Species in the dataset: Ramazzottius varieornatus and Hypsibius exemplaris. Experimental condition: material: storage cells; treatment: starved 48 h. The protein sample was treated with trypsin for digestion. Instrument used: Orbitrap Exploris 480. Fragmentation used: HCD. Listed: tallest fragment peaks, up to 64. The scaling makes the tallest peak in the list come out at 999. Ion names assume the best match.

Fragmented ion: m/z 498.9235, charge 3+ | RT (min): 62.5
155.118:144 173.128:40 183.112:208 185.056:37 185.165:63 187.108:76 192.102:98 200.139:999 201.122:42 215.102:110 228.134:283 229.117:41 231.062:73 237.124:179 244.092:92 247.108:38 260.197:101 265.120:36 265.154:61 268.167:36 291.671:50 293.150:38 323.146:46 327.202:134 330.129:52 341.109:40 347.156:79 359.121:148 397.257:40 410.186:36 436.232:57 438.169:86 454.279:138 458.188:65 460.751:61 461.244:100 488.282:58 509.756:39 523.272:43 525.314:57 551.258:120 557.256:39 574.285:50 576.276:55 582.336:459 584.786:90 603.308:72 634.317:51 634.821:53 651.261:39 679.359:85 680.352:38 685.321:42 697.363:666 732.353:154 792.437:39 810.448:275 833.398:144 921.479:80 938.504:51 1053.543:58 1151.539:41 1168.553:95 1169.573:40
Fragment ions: int. VD-CO (187.108), a2 (200.139), int. LD-CO (201.122), int. VD (215.102), b2 (228.134), int. LD (229.117), int. DD (231.062), int. DQ (244.092), y2 (260.197), y6++ (291.671), int. GAGH (323.146), b3 (327.202), int. VDD (330.129), int. DDQ (359.121), y3 (397.257), y4 (454.279), int. VDDQ (458.188), y9-H2O++ (460.751), y9-NH3++ (461.244), y5 (525.314), b5 (557.256), y11-NH3++ (576.276), y6 (582.336), y11++ (584.786), y12++ (634.317), y12++ 13C (634.821), y7-H2O (679.359), b6 (685.321), y7 (697.363), y8-H2O (792.437), y8 (810.448), y9-NH3 (921.479), y9 (938.504), y10 (1053.543), y11-NH3 (1151.539), y11 (1168.553)
Best match: NLVDDQLDGAGHLK
Probability: 99%
Formula: C63H103N19O23 | Monoisotopic mass: 1493.7474 Da | Matched intensity: 70% | Protein: Vinculin (RvY_00232, A0A1D1UCH8) | Protein's organism: Ramazzottius varieornatus | Neutral mass: 1493.749 Da